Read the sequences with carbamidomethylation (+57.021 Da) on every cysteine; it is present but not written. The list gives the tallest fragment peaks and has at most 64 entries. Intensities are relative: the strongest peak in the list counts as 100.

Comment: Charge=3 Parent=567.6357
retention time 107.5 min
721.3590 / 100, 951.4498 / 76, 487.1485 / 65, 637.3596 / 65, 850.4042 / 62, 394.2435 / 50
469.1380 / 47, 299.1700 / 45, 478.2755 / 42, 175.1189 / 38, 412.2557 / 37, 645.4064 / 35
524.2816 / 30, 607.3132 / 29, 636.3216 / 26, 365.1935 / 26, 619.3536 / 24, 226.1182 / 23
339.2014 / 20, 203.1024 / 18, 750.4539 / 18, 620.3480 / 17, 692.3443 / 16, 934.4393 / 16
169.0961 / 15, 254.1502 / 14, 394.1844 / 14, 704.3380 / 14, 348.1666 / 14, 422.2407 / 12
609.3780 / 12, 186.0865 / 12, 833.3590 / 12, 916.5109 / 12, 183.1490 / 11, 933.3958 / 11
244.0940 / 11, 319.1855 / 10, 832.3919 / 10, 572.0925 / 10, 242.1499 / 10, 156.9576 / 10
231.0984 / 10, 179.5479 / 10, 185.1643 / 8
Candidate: QGIIPAGLTENELW[Trp->Kynurenin]R, high
PTMs: oxidation to kynurenine on W14
Calculated monoisotopic mass: 1699.8893 Da
Precursor error: -2.4 ppm
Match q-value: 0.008
Observed mass: 1699.885 Da
Matched peaks: 175.1189 (y1 +R), 365.1935 (y2 +W[Trp->Kynurenin]), 478.2755 (y3 +L), 607.3132 (y4 +E), 721.3590 (y5 +N), 850.4042 (y6 +E), 951.4498 (y7 +T), 186.0865 (b2 +QG), 299.1700 (b3 +I), 412.2557 (b4 +I), 637.3596 (b7 +PAG), 750.4539 (b8 +L), 348.1666 (y2-NH3), 704.3380 (y5-NH3), 832.3919 (y6-H2O), 934.4393 (y7-NH3), 636.3216 (y11-H2O++), 394.2435 (b4-H2O), 619.3536 (b7-H2O), 620.3480 (b7-NH3), 169.0961 (int PA), 203.1024 (int TE-CO), 226.1182 (int PAG), 231.0984 (int TE), 242.1499 (int AGL), 244.0940 (int EN), 339.2014 (int IPAG)

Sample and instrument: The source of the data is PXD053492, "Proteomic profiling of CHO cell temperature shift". Material from Cricetulus griseus was analysed. Conditions of this sample: strain: CHO-K1 (monoclonal antibody producing); material: cells; medium: SFM-II; treatment: 37 °C (no shift). Proteolysis: trypsin. How were the spectra acquired? On Orbitrap Eclipse, using HCD.